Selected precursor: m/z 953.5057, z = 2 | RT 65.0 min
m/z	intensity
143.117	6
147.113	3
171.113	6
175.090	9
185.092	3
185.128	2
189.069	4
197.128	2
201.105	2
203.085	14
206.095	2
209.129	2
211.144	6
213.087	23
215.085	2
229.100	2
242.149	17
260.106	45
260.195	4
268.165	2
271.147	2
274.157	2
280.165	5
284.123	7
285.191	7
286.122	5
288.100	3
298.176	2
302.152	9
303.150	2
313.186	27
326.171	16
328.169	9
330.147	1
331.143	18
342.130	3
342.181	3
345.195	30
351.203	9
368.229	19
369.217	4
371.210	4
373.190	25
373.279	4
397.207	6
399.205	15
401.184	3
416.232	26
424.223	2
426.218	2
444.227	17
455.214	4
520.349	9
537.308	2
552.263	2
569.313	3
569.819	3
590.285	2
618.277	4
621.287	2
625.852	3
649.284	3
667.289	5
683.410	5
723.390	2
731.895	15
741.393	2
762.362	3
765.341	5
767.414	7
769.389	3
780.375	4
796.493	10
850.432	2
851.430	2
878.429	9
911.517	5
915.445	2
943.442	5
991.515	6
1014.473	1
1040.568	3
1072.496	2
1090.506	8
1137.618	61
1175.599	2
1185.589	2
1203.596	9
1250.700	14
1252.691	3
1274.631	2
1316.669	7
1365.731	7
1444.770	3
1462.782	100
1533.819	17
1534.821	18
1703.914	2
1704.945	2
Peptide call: AMGLAPDLPEDLYFLIK - 0.99
Modified residues: none
Elemental formula: C90H140N18O25S
Calculated mass: 1904.9958 Da
Precursor mass error: +0.6 ppm
Source protein: Small ribosomal subunit protein uS15 (NEZAVI_LOCUS305, A0A9P0E2S5)
Protein's organism: Nezara viridula
Observed mass: 1904.997 Da
Stretches of unproven order: A1-M2
What each peak is:
1462.782	y12
1137.618	y9
260.106	b3
345.195	a4
416.232	a5
373.190	b4
213.087	int. PD
1534.821	y13 iso1
1533.819	y13
242.149	int. GLA
444.227	b5
326.171	int. PDL
731.895	y12++
1250.700	y10
203.085	b2
796.493	y6
520.349	y4
302.152	int. MGL
175.090	a2
284.123	int. APD
1365.731	y11
767.414	y13++
171.113	int. GL
397.207	int. LAPD
211.144	int. LP
143.117	int. GL-CO
683.410	y5
667.289	int. PDLPED
765.341	int. PEDLYF
911.517	y7
618.277	int. PEDLY
455.214	int. DLPE
260.195	y2
189.069	int. MG
373.279	y3
147.113	y1
625.852	y10++
342.130	int. PED
569.819	y9++ iso1
185.092	int. PD-CO
769.389	b8
569.313	y9++
1040.568	y8
1444.770	y12-H2O
426.218	b5-H2O
741.393	a8
552.263	int. PDLPE
424.223	int. LYF
185.128	int. LA
537.308	int. LYFL
1703.914	y15

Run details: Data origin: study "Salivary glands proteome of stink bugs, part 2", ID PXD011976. Sample: Nezara viridula. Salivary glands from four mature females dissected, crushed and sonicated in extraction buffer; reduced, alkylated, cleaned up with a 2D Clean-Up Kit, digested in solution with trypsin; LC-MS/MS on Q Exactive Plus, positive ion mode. Sample details: material: salivary glands; sex and stage: mature female; extract: soluble protein extract, trypsin digest. The digesting enzyme was trypsin. Run on Q Exactive Plus.